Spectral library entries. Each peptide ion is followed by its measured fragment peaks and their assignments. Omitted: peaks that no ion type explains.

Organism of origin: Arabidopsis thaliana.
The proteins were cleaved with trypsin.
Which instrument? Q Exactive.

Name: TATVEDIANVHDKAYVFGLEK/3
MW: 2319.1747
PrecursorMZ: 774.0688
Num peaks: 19
446.263 10 y4
593.330 13 y5
653.851 8 y11²⁺
692.400 4 y6
760.405 7 y13²⁺
768.063 9 parent-H2O³⁺
795.921 23 y14²⁺
852.464 27 y15²⁺
855.463 4 y7
909.974 37 y16²⁺
926.500 5 y8
965.488 28 y17-H2O²⁺
974.496 100 y17²⁺
1024.031 36 y18²⁺
1054.600 11 y9
1074.550 61 y19²⁺
1169.627 12 y10
1306.685 38 y11
1405.765 8 y12
Match confidence: almost certain

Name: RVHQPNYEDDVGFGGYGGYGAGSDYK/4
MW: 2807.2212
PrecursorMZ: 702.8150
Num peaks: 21
310.179 12 y2
393.232 12 b3
521.295 34 b4
569.261 24 y5
618.772 13 b10-H2O²⁺
627.778 91 b10²⁺
640.294 13 y6
677.316 24 b11²⁺
697.317 74 y7
705.827 100 b12²⁺
779.357 13 b13²⁺
807.870 27 b14²⁺
836.384 54 b15²⁺
860.382 18 y8
917.402 29 y9
974.425 84 y10
1139.531 15 b9
1251.527 19 y13
1254.553 39 b10
1353.634 15 b11
1410.639 28 b12
Match confidence: almost certain